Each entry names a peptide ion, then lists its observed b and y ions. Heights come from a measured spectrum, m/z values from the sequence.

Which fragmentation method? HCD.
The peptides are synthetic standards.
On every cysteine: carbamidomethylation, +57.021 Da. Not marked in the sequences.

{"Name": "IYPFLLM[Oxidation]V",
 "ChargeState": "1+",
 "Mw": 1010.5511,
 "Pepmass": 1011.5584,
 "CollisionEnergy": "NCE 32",
 "ms2": [[265.122,61,"y2+"],[277.155,31,"b2+"],[374.207,38,"b3+"],[378.206,45,"y3+"],[491.290,13,"y4+"],[521.276,49,"b4+"],[634.360,42,"b5+"],[638.358,7,"y5+"],[735.411,100,"y6+"],[747.444,13,"b6+"],[894.479,7,"b7+"],[898.474,9,"y7+"]]}

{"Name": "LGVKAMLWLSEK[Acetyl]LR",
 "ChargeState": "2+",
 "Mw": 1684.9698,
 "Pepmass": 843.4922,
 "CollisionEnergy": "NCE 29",
 "ms2": [[175.119,11,"y1+"],[398.276,13,"b4+"],[469.313,40,"b5+"],[587.351,10,"y4+"],[600.354,39,"b6+"],[674.383,52,"y5+"],[708.905,69,"y11++"],[713.438,41,"b7+"],[758.439,12,"y12++"],[787.467,44,"y6+"],[899.517,11,"b8+"],[973.547,100,"y7+"],[1012.601,19,"b9+"],[1086.631,74,"y8+"],[1217.671,94,"y9+"],[1288.708,95,"y10+"],[1416.803,10,"y11+"]]}

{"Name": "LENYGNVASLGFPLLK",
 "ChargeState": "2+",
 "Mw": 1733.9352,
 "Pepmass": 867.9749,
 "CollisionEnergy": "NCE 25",
 "ms2": [[147.113,10,"y1+"],[243.134,13,"b2+"],[260.197,9,"y2+"],[357.177,27,"b3+"],[373.281,2,"y3+"],[470.334,69,"y4+"],[520.240,13,"b4+"],[577.262,4,"b5+"],[617.402,10,"y5+"],[674.424,37,"y6+"],[689.890,2,"y13++"],[691.305,6,"b6+"],[746.912,19,"y14++"],[787.508,15,"y7+"],[790.373,21,"b7+"],[811.433,3,"y15++"],[861.410,6,"b8+"],[874.540,45,"y8+"],[945.577,100,"y9+"],[948.442,3,"b9+"],[1044.645,25,"y10+"],[1061.526,4,"b10+"],[1118.548,3,"b11+"],[1158.688,17,"y11+"],[1215.710,58,"y12+"],[1265.616,11,"b12+"],[1378.773,18,"y13+"],[1475.753,3,"b14+"],[1492.816,10,"y14+"],[1588.837,2,"b15+"]]}

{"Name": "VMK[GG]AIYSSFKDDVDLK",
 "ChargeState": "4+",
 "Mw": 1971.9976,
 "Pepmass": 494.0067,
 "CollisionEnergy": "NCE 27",
 "ms2": [[147.113,23,"y1+"],[231.116,17,"b2+"],[237.131,6,"b3++"],[260.197,68,"y2+"],[272.649,7,"b4++"],[329.191,2,"b5++"],[375.224,3,"y3+"],[416.724,7,"y7++"],[439.550,5,"y11+++"],[473.254,5,"b3+"],[474.292,9,"y4+"],[490.258,11,"y8++"],[533.774,32,"y9++"],[544.291,29,"b4+"],[577.290,91,"y10++"],[581.637,25,"y14+++"],[589.319,6,"y5+"],[625.317,13,"y15+++"],[657.375,32,"b5+"],[658.822,100,"y11++"],[704.346,16,"y6+"],[715.364,17,"y12++"],[750.883,19,"y13++"],[820.439,5,"b6+"],[832.441,14,"y7+"],[979.509,7,"y8+"],[1066.542,4,"y9+"],[1153.573,4,"y10+"]]}

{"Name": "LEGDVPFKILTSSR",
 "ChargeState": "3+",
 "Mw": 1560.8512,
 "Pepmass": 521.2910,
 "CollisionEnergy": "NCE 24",
 "ms2": [[243.134,27,"b2+"],[349.183,2,"y3+"],[415.182,2,"b4+"],[450.231,8,"y4+"],[500.279,1,"b9++"],[514.251,2,"b5+"],[524.811,21,"y9++"],[563.315,5,"y5+"],[574.345,16,"y10++"],[631.859,2,"y11++"],[660.370,100,"y12++"],[676.399,4,"y6+"],[724.891,36,"y13++"],[1048.615,2,"y9+"]]}

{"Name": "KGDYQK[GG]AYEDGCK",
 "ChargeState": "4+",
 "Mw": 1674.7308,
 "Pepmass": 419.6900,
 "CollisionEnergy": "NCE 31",
 "ms2": [[147.113,41,"y1+"],[240.100,7,"y4++"],[301.151,30,"b3+"],[307.143,24,"y2+"],[364.165,85,"y3+"],[417.709,15,"b6++"],[464.214,30,"b4+"],[479.192,100,"y4+"],[542.740,15,"y8++"],[592.273,36,"b5+"],[608.234,52,"y5+"],[771.298,33,"y6+"],[834.410,7,"b6+"],[842.335,15,"y7+"]]}

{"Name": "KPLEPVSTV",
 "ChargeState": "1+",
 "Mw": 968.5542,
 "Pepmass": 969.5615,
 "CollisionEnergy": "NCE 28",
 "ms2": [[226.155,11,"b2+"],[306.166,6,"y3+"],[339.239,11,"b3+"],[468.282,100,"b4+"],[502.287,72,"y5+"],[565.334,5,"b5+"],[631.330,17,"y6+"],[664.403,47,"b6+"],[744.414,9,"y7+"],[751.435,29,"b7+"],[841.467,27,"y8+"],[852.483,34,"b8+"]]}

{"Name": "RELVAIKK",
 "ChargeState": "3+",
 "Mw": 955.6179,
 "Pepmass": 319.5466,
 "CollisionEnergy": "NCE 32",
 "ms2": [[147.113,15,"y1+"],[230.168,3,"y4++"],[275.208,44,"y2+"],[286.151,100,"b2+"],[388.292,10,"y3+"],[399.235,97,"b3+"],[459.329,26,"y4+"],[498.303,20,"b4+"],[558.397,3,"y5+"],[569.341,9,"b5+"]]}

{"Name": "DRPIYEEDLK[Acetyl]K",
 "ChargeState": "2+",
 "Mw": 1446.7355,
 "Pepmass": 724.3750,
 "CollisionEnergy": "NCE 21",
 "ms2": [[147.113,11,"y1+"],[272.135,10,"b2+"],[317.218,9,"y2+"],[430.302,17,"y3+"],[482.272,1,"b4+"],[545.329,4,"y4+"],[588.811,1,"y9++"],[651.322,9,"b10++"],[666.862,100,"y10++"],[674.372,4,"y5+"],[774.378,5,"b6+"],[903.421,7,"b7+"],[1018.448,20,"b8+"],[1131.532,9,"b9+"],[1176.615,13,"y9+"],[1301.637,18,"b10+"]]}